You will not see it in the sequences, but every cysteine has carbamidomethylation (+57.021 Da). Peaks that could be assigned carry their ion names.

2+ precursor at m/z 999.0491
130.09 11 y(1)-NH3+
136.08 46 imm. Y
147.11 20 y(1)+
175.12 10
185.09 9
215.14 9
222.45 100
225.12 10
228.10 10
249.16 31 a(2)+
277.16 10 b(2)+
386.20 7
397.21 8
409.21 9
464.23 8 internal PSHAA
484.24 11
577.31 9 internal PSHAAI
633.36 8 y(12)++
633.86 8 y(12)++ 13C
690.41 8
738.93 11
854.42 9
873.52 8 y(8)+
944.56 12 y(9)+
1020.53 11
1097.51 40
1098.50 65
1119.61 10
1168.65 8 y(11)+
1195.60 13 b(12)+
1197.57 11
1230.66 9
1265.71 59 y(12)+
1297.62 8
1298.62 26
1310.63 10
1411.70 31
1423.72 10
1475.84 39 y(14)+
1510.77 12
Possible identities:
* YLSGTPLPSHAAIICGLVK (90%)
Molecular formula: C91H149N23O25S
Monoisotopic mass: 1996.0816 Da
Matched intensity: 39%
Backbone bonds with an ion: 8 of 18
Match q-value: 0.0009
Source protein: methionine S-methyltransferase (KK1_017818, A0A151T856)
Measured neutral mass: 1996.084 Da
Residues whose order the peaks leave open: Y1-L2, S3-T5, P6-L7, S9-H10, I13-V18
Apparently also in the isolation window: ELTTEIDNNIEQISSYK (2+, m/z 998.99): y(3)+ 397.21, y(4)+ 484.24, y(7)+ 854.42, y(11)+ 1310.63

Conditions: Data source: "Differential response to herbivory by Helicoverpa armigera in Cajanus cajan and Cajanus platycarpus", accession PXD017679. Sample organism: Cajanus cajan. Conditions of this sample: material: leaf. Digestion enzyme: trypsin. Mass spectrometer used: Q Exactive HF.